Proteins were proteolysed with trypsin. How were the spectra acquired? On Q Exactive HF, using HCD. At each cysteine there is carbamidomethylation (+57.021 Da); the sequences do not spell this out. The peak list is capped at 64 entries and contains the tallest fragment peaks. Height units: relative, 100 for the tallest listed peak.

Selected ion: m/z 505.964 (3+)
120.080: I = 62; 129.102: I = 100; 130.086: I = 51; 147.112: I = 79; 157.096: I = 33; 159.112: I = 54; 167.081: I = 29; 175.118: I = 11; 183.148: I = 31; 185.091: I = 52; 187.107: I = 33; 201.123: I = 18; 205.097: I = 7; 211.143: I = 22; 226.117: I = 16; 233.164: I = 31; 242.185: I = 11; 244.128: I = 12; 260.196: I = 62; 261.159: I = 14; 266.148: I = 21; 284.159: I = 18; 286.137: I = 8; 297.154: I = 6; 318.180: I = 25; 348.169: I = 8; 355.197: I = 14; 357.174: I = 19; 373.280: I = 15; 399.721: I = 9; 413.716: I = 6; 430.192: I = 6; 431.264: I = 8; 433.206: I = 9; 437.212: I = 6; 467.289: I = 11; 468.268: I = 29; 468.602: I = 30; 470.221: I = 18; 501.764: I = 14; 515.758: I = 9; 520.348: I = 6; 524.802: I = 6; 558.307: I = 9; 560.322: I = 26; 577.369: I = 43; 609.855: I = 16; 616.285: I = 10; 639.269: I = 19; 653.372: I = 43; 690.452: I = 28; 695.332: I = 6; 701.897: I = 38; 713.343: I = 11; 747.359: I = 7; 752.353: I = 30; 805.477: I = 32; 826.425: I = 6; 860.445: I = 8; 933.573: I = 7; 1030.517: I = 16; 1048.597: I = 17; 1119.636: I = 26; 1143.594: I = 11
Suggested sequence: LPSVADKDIGFILK - 99%
Molecular formula: C71H118N16O20
Monoisotopic mass: 1514.8708 Da
Explained intensity: 84%
Backbone bonds with an ion: 13 of 13
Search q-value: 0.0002
Measured neutral mass: 1514.870 Da
Fragment assignments: 129.10 [y1-H2O], 147.11 [y1], 120.08 [immonium F], 260.20 [y2], 159.11 [SV-CO internal], 185.09 [PS internal], 130.09 [y1-NH3], 577.37 [y5], 653.37 [y12²⁺], 701.90 [y13²⁺], 157.10 [PS-CO internal], 187.11 [SV internal], 805.48 [y7], 183.15 [a2], 233.16 [FI-CO internal], 468.60 [y13³⁺ isotope], 468.27 [y13³⁺], 167.08 [PS-H2O internal], 690.45 [y6], 560.32 [y10²⁺], 1119.64 [y10], 318.18 [IGF internal], 211.14 [b2], 266.15 [PSV-H2O internal], 470.22 [PSVAD internal], 284.16 [PSV internal], 1048.60 [y9], 609.86 [y11²⁺], 373.28 [y3], 261.16 [FI internal], 355.20 [PSVA internal], 244.13 [DK internal], 1143.59 [b11], 467.29 [y8²⁺], 242.19 [y2-H2O], 433.21 [DIGF internal], 286.14 [VAD internal], 431.26 [IGFI internal], 205.10 [GF internal], 933.57 [y8], 430.19 [ADKD internal], 524.80 [y9²⁺], 520.35 [y4], 826.43 [b8], 413.72 [b8²⁺]